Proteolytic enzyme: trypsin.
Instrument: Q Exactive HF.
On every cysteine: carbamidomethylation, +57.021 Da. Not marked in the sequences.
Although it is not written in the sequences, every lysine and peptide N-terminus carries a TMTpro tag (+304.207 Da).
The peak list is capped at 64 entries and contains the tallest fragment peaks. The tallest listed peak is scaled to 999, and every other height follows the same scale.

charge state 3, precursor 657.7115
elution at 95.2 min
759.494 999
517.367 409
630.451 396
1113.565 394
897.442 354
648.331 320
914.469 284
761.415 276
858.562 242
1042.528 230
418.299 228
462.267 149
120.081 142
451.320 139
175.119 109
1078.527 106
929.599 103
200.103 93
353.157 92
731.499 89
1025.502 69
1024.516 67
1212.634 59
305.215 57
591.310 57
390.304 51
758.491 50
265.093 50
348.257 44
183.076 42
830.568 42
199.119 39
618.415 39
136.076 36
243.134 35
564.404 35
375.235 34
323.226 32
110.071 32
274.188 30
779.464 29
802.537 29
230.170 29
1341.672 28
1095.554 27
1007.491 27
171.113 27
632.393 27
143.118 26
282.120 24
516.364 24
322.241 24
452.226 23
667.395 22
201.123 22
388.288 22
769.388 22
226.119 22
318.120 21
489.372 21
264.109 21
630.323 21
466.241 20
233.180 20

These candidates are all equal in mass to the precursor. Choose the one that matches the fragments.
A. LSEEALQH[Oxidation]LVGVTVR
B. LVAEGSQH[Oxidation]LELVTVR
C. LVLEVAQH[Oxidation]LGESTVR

Option: C; peptide: LVLEVAQH[Oxidation]LGESTVR. Totals of matched b and y ions: 4 for A, 5 for B and 18 for C.

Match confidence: 90%
Peak labels: 110.071 -> Imm-H, 143.118 -> int(VA-CO), 171.113 -> int(VA), 175.119 -> y1+, 200.103 -> int(AQ), 201.123 -> int(TV), 243.134 -> int(LE), 274.188 -> y2+, 282.120 -> int(QH[Oxidation]), 305.215 -> intact tag, 353.157 -> int(AQH[Oxidation]), 375.235 -> y3+, 390.304 -> a1+, 418.299 -> b1+, 452.226 -> int(VAQH[Oxidation]), 462.267 -> y4+, 466.241 -> int(AQH[Oxidation]L), 489.372 -> a2+, 517.367 -> b2+, 591.310 -> y5+, 630.323 -> y6-H2O+, 630.451 -> b3+, 648.331 -> y6+, 731.499 -> a4+, 759.494 -> b4+, 761.415 -> y7+, 830.568 -> a5+, 858.562 -> b5+, 897.442 -> y8-NH3+, 914.469 -> y8+, 929.599 -> b6+, 1024.516 -> y9-H2O+, 1025.502 -> y9-NH3+, 1042.528 -> y9+, 1095.554 -> y10-H2O+, 1113.565 -> y10+, 1212.634 -> y11+, 1341.672 -> y12+